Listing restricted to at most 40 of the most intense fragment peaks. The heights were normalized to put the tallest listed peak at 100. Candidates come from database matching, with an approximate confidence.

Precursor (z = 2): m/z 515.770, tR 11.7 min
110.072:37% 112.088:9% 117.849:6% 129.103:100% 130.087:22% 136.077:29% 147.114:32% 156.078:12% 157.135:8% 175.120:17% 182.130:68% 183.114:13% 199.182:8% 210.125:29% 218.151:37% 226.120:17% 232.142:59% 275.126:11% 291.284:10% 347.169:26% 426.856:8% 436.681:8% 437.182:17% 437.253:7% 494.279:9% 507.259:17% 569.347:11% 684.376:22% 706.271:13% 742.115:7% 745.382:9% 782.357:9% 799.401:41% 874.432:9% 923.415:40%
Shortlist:
  RELGIDDGR	0.99
Modifications: none
Molecular formula: C41H71N15O16
Theoretical neutral mass: 1029.5203 Da
From protein: Lon protease homolog, mitochondrial (PIM1, P36775)
Position in protein: 515-523
Species: Saccharomyces cerevisiae
Measured neutral mass: 1029.525 Da
Stretches of unproven order: L3-I5
Peaks accounted for: 112.09 is imm. R-NH3, 175.12 is y1+, 232.14 is y2+, 347.17 is y3+, 507.26 is parent-NH3++, 569.35 is b5+, 684.38 is b6+, 745.38 is y7+, 799.40 is b7+, 874.43 is y8+

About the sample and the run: Species sampled: Saccharomyces cerevisiae. Proteins were digested with trypsin. Fragmentation | HCD.